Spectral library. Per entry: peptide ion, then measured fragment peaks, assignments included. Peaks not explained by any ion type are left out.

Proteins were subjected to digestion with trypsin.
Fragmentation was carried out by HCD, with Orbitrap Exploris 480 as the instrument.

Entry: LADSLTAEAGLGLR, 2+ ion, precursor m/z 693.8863
157.135 22 a2
173.130 8 SL-CO internal
175.120 9 y1
185.130 18 b2
187.073 4 AD internal
187.146 9 LT-CO internal
201.125 7 SL internal
215.142 6 LT internal
256.093 5 ADS-H2O internal
274.105 6 ADS internal
300.159 13 b3
345.226 8 y3
369.181 13 b4-H2O
387.189 12 b4
482.265 6 b5-H2O
515.335 13 y5
586.371 25 y6
715.420 32 y7
786.454 46 y8
887.501 100 y9
1000.586 20 y10
1087.618 16 y11
1202.642 29 y12
1273.680 10 y13
Probability: 99%

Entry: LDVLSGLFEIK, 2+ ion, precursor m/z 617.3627
120.082 33 immonium F
129.103 32 y1-H2O
229.120 85 b2
328.187 66 b3
536.314 46 y4
706.414 46 y6
793.451 100 y7
906.536 63 y8
1005.618 38 y9
Probability: 99%

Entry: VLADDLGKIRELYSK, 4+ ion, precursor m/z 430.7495
129.103 25 y1-H2O
130.087 10 y1-NH3
147.114 20 y1
157.135 26 LA-CO internal
159.078 14 AD-CO internal
185.130 14 LA internal
185.166 56 a2
187.073 19 AD internal
213.160 12 b2
216.136 8 y2-H2O
234.147 21 y2
302.102 23 ADD internal
397.214 10 y3
402.911 12 y10+++
441.257 8 y11+++
441.590 9 y11+++ isotope
479.598 24 y12+++
503.278 44 y13+++
538.315 9 y9-H2O++
547.326 71 y9++
603.867 55 y10++
661.378 52 y11++
661.883 55 y11++ isotope
718.895 100 y12++
754.415 74 y13++
Probability: 99%